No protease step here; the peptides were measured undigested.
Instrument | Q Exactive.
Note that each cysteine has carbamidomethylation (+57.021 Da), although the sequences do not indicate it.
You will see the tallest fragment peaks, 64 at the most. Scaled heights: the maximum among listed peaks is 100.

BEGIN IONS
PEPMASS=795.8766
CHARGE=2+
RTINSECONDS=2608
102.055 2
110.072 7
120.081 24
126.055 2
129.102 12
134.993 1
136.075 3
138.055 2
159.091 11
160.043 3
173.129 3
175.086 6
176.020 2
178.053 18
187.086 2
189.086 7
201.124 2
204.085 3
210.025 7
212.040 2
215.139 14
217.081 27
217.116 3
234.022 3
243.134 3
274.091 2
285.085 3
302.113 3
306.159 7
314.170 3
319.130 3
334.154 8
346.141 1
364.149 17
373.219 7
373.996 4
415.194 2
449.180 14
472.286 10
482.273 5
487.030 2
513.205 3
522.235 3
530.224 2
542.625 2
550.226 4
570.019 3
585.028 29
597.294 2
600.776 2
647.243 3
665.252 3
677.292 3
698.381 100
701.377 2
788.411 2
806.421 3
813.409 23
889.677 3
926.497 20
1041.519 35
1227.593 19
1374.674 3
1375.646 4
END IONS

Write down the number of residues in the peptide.
Peptide length = 13 residues.

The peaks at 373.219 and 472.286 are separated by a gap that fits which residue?
With a residue mass of 99.068, valine (V) matches the gap of 99.067.

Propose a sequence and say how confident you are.
SEFWDLDPEVRPT (confidence 0.99)

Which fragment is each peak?
102.055 = y1-H2O | 120.081 = imm. F | 159.091 = imm. W | 189.086 = a2 | 217.081 = b2 | 217.116 = y2 | 302.113 = internal-WD | 306.159 = internal-FW-CO | 334.154 = internal-FW | 346.141 = b3-H2O | 364.149 = b3 | 373.219 = y3 | 415.194 = internal-WDL | 449.180 = internal-FWD | 472.286 = y4 | 482.273 = internal-PEVR | 522.235 = a4 | 530.224 = internal-WDLD | 550.226 = b4 | 647.243 = b5-H2O | 665.252 = b5 | 698.381 = y6 | 813.409 = y7 | 926.497 = y8 | 1041.519 = y9 | 1227.593 = y10 | 1374.674 = y11

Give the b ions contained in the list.
b2, b3, b4 and b5.